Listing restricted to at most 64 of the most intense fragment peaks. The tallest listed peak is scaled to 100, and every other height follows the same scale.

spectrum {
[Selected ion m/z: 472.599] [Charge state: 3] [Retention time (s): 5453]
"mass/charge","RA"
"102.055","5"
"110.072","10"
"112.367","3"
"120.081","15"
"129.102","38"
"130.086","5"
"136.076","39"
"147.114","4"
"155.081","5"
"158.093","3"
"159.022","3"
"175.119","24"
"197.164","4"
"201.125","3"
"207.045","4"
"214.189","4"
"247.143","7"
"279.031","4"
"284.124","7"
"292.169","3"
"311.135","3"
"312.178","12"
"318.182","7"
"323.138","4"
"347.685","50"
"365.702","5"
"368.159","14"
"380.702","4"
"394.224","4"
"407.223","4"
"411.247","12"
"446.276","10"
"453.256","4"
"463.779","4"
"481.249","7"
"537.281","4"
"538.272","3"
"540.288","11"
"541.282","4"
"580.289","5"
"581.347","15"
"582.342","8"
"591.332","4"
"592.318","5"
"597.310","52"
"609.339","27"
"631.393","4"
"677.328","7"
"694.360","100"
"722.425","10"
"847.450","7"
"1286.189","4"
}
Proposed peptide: KIGFYLPGEVHR, probability 99%
Modifications: none
Monoisotopic mass: 1414.7721 Da
Bonds covered: 8 of 11
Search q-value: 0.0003
Protein: Mitochondrial translation factor ATP22 (ATP22, P50273)
Residues: 145-156
Species: Saccharomyces cerevisiae
Order taken from the database: K1-F4
Annotated peaks:
102.055 immonium E
110.072 immonium H
120.081 immonium F
136.076 immonium Y
155.081 int PG
158.093 y1-NH3
175.119 y1
214.189 a2
284.124 int PGE
312.178 y2
318.182 int IGF
347.685 y6++
368.159 int GFY
394.224 y3-NH3
411.247 y3
446.276 b4
540.288 y4
580.289 y5-NH3
581.347 a5
591.332 b5-H2O
592.318 b5-NH3
597.310 y5
609.339 b5
694.360 y6
722.425 b6

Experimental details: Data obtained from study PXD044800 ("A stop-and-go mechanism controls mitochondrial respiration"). Sample organism: Saccharomyces cerevisiae. Mitochondria solubilised in digitonin for blue-native PAGE slices, or in Laemmli buffer for SDS-PAGE sections; in-gel tryptic digestion; nano-LC C18 reversed phase; Orbitrap Exploris 480, positive mode, data-dependent HCD MS/MS, label-free. Recorded for this sample: material: mitochondria. The protein sample was treated with trypsin for digestion. MS used: Orbitrap Exploris 480.